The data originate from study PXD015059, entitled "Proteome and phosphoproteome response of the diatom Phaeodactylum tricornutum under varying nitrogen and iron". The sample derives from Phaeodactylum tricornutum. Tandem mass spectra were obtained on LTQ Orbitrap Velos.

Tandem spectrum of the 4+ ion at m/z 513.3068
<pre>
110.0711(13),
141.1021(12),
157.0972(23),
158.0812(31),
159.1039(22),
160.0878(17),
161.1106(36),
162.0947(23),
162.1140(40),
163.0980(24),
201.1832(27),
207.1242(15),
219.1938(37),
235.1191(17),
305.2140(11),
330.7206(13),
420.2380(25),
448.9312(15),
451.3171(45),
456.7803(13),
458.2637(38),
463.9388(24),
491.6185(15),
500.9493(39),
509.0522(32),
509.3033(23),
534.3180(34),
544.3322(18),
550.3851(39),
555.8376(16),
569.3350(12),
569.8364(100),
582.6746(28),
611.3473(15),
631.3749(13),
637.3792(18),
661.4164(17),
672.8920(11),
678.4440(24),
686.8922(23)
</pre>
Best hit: (+304.21)-DAGSK(+304.21)APHQVK(+304.21)
P(correct): 99%
Chemical formula: C69[13C]21H152N25[15N]3O25
Share of listed intensity explained: 53%
Bond coverage: 6 of 10
Fragment annotation: [(451.32, "y1"), (550.39, "y2"), (678.44, "y3"), (456.78, "y5++"), (544.33, "y10+++"), (420.24, "b1"), (534.32, "b5++"), (569.84, "b6++"), (686.89, "b8++"), (458.26, "b8+++"), (500.95, "b9+++"), (661.42, "y3-NH3"), (509.05, "precursor-NH3++++"), (207.12, "int(PH-CO)"), (235.12, "int(PH)"), (110.07, "imm H"), (305.21, "intact tag"), (509.30, "precursor-NH3++++ isotope")]